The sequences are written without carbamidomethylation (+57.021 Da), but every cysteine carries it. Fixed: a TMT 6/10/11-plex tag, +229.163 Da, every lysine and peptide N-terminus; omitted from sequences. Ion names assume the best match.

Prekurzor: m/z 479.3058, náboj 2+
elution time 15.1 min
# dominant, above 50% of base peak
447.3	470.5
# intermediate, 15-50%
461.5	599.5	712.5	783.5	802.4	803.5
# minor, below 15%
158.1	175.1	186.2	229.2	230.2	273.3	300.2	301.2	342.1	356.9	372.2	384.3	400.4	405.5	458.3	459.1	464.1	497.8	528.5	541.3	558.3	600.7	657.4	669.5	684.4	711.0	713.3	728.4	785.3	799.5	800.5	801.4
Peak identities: [(175.1, "y1"), (558.3, "y6"), (657.4, "y7"), (301.2, "b1"), (400.4, "b2"), (528.5, "b4"), (599.5, "b5"), (712.5, "b6"), (783.5, "b7"), (158.1, "y1-NH3"), (229.2, "y2-NH3"), (342.1, "y3-NH3"), (541.3, "y6-NH3"), (273.3, "a1"), (372.2, "a2"), (470.5, "precursor-H2O^2")]
First choice: AVAGAIAR
Estimated confidence: high
Modifications: only the fixed ones | Formula: C39[13C]4H77N12[15N]O11 | Theoretical neutral mass: 956.5970 Da | Bonds covered: 6 of 7 | Neutral mass: 956.597 Da | Order not fixed by the main ion series: A3-G4

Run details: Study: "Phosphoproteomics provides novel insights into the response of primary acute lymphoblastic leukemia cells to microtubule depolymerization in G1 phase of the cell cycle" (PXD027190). Organism of origin: Homo sapiens. Conditions of this sample: strain: ALL-5 primary acute lymphoblastic leukemia cells; material: cells (G1 phase, elutriated); health: acute lymphoblastic leukemia; medium: Iscove's Modified Dulbecco's Medium with supplements; extract: phosphopeptide enriched (TiO2 and Fe-NTA). The protease here was trypsin. The data come from Orbitrap Fusion Lumos. Fragments were measured at unit resolution, so match them within 0.5 m/z.